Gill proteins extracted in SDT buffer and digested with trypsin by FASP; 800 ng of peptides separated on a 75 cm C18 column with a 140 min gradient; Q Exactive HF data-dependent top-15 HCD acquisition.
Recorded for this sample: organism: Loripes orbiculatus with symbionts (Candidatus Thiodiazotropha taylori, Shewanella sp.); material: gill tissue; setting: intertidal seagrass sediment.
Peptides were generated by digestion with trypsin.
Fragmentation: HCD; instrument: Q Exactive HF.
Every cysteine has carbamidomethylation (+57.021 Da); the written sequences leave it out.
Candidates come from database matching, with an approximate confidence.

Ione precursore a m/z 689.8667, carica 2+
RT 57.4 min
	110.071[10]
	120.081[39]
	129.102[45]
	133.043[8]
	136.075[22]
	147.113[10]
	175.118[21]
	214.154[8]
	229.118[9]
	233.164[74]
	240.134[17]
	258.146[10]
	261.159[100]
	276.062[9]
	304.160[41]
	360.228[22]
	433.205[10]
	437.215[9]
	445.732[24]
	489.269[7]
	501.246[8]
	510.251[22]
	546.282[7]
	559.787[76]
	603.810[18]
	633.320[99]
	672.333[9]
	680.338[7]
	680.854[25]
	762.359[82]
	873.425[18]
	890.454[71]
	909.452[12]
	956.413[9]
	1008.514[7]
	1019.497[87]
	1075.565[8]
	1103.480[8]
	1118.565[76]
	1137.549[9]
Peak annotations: 120.081 (imm(F)), 175.118 (y1), 229.118 (int VE), 233.164 (a2), 240.134 (int EK-H2O), 258.146 (int EK), 261.159 (b2), 304.160 (y2), 360.228 (b3), 433.205 (y3), 437.215 (y7-NH3^2), 445.732 (y7^2), 489.269 (b4), 501.246 (y8-H2O^2), 510.251 (y8^2), 546.282 (y4), 559.787 (y9^2), 633.320 (y5), 680.854 (precursor-H2O^2), 762.359 (y6), 873.425 (y7-NH3), 890.454 (y7), 1019.497 (y8), 1075.565 (b9), 1118.565 (y9)
Leading candidate: LFVEKESLEER (confidence 0.99)
Mods: none
Theoretical neutral mass: 1377.7140 Da
Error: +3.5 ppm
Matched intensity: 83%
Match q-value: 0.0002
Protein match: Sulfurtransferase complex subunit TusC (tusC, A0A9E4P5M1)
Residues: 80-90
Neutral mass: 1377.719 Da